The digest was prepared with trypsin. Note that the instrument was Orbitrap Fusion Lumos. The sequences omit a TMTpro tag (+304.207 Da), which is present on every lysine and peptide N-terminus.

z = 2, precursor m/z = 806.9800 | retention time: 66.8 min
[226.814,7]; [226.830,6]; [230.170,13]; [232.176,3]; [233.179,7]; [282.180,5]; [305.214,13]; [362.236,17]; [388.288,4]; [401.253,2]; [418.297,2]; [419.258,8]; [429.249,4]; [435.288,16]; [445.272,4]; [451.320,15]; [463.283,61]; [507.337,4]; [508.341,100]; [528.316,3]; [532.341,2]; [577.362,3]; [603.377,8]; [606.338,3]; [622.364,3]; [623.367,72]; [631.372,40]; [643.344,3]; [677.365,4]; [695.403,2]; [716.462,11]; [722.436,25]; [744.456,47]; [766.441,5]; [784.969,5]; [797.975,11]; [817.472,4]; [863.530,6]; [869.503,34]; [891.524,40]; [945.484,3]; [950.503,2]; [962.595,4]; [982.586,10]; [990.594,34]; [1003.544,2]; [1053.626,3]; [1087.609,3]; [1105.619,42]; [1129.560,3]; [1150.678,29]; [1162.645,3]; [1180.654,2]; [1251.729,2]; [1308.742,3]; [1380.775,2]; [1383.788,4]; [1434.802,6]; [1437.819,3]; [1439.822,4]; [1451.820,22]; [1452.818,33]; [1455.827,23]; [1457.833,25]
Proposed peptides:
- GTPAIFVN[Deamidated]GK: 0.99
Mods: deamidation on N8; Elemental formula: C62[13C]14H123N13[15N]4O20; Bond coverage: 9 of 9; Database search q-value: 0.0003; Measured neutral mass: 1611.945 Da
Annotated peaks: 451.320 y1, 508.341 y2, 623.367 y3, 722.436 y4, 869.503 y5, 982.586 y6, 1053.626 y7, 1150.678 y8, 1251.729 y9, 362.236 b1, 463.283 b2, 631.372 b4, 744.456 b5, 891.524 b6, 990.594 b7, 1105.619 b8, 1162.645 b9, 606.338 y3-17, 445.272 b2-18, 1087.609 b8-18, 435.288 a2, 532.341 a3, 603.377 a4, 716.462 a5, 863.530 a6, 962.595 a7, 797.975 prec-18^2, 282.180 int(PAI), 429.249 int(PAIF), 528.316 int(PAIFV), 643.344 int(PAIFVN[Deamidated]), 305.214 whole tag